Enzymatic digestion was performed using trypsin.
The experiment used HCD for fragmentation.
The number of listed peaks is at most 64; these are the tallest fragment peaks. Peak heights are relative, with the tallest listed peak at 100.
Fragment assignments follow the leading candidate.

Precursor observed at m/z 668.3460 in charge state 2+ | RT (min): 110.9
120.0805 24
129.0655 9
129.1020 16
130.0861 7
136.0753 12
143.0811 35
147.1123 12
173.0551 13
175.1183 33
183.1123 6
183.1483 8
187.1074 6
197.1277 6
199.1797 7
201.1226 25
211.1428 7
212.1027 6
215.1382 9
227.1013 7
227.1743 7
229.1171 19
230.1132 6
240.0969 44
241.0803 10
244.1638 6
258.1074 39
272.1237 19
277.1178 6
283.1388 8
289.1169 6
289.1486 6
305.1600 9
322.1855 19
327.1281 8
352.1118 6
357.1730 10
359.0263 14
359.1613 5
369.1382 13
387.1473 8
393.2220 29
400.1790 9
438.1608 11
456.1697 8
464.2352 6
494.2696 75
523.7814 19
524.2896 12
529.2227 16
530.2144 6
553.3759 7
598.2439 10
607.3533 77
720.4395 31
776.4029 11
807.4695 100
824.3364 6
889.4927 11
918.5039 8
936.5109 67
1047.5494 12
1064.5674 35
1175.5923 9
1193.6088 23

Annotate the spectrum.
175.1183 (y1+), 322.1855 (y2+), 393.2220 (y3+), 494.2696 (y4+), 607.3533 (y5+), 720.4395 (y6+), 807.4695 (y7+), 936.5109 (y8+), 1064.5674 (y9+), 1193.6088 (y10+), 143.0811 (b1+), 272.1237 (b2+), 400.1790 (b3+), 529.2227 (b4+), 305.1600 (y2-NH3+), 918.5039 (y8-H2O+), 1047.5494 (y9-NH3+), 523.7814 (y9-H2O++), 1175.5923 (y10-H2O+), 598.2439 (b5-H2O+), 183.1123 (internal-SL-H2O), 197.1277 (internal-LT-H2O), 199.1797 (internal-LL-CO), 201.1226 (internal-SL), 215.1382 (internal-LT), 227.1743 (internal-LL), 230.1132 (internal-EQ-CO), 240.0969 (internal-EQ-H2O), 258.1074 (internal-EQ), 369.1382 (internal-EQE-H2O), 387.1473 (internal-EQE), 120.0805 (imm(F))

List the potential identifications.
[Carbamyl]-VEQESLLTAFR (confident, 99%)

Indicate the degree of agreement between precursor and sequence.
The computed m/z is 668.3488; the error is therefore -4.2 ppm.

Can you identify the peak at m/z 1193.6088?
m/z 1193.6088 is labelled y10+, which refers to the last 10 residues (EQESLLTAFR), charge 1+.

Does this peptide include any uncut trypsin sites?
Zero missed sites.

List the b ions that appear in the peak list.
b1, b2, b3 and b4.